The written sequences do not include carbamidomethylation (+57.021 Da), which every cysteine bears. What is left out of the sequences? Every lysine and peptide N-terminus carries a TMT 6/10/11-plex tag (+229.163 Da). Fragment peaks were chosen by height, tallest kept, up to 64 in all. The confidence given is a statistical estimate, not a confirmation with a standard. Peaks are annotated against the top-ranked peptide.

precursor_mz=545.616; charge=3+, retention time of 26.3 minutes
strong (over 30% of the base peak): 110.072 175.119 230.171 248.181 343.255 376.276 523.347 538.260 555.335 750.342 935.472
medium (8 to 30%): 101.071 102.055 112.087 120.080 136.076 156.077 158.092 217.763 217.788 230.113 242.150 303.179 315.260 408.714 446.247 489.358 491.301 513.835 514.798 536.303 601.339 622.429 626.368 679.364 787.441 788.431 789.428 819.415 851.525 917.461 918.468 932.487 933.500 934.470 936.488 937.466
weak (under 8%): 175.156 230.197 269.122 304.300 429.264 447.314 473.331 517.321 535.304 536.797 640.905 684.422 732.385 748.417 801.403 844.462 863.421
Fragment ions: Imm-E 102.06 | Imm-H 110.07 | cleaved tag 230.17 | y1+ 376.28 | y5++ 408.71 | y2+ 491.30 | b3+ 601.34 | y4+ 679.36 | b4+ 732.39 | b5-H2O+ 801.40 | b5+ 819.42
Proposed peptides:
#1 ELEMSHGMDK - 0.95
Modified residues: only the fixed ones
Elemental formula: C63[13C]8H117N15[15N]2O22S2
Theoretical neutral mass: 1633.8210 Da
Intensity explained: 28%
Neutral mass: 1633.826 Da
Order not fixed by the main ion series: E1-E3, G7-M8

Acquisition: Origin (species): Rattus norvegicus. Conditions of this sample: material: adenohypophysis; multiplexed conditions: negative control and GnRH (gonadorelin) treated. The sample was digested using trypsin. Mass spectrometer: Q Exactive HF. Fragmentation method: HCD.